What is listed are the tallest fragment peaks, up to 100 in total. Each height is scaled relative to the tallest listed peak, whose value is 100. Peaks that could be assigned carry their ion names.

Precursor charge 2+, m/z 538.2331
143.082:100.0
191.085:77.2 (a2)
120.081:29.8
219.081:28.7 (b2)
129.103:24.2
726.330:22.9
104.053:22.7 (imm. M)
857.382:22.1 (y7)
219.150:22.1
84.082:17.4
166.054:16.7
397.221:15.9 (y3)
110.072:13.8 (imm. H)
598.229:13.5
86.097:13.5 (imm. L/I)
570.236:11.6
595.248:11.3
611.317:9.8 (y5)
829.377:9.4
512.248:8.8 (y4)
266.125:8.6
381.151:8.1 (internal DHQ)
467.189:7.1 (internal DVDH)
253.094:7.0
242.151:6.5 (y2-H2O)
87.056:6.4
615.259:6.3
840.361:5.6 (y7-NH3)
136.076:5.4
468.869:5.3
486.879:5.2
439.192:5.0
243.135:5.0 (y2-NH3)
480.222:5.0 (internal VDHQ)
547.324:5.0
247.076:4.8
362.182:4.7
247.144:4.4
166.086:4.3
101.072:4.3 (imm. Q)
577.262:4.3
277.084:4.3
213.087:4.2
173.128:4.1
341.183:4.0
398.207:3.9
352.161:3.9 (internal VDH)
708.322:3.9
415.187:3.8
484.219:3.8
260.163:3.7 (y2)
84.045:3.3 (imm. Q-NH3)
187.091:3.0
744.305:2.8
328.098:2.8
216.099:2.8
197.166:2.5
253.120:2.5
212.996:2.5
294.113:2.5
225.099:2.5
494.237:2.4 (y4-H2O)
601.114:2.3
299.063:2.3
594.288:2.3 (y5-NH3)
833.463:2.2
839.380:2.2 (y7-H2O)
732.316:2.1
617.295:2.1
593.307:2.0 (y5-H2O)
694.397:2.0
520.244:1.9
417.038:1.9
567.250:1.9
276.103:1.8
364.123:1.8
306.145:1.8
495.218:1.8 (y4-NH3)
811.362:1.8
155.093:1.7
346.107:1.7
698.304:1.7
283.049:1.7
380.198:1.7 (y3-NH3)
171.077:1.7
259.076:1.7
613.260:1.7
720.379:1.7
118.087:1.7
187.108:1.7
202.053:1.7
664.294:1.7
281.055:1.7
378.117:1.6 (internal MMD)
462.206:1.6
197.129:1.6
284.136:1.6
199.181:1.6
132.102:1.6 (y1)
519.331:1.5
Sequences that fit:
- SMMDVDHQI 99%
Modified residues: none
Chemical formula: C43H70N12O16S2
Precursor mass error: +3.9 ppm
Intensity explained: 38%
Bonds covered: 6 of 8
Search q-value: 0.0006
Taxon: Homo sapiens
Observed mass: 1074.452 Da

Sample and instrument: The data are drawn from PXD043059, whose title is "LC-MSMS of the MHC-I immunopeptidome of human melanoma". The specimen is from Homo sapiens. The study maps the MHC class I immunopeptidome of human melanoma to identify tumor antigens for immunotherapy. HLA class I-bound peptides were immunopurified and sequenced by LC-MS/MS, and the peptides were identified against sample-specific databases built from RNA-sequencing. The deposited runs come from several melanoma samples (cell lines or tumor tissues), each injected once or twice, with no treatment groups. The analysis was done without digesting the sample with a protease. Recorded on orbitrap.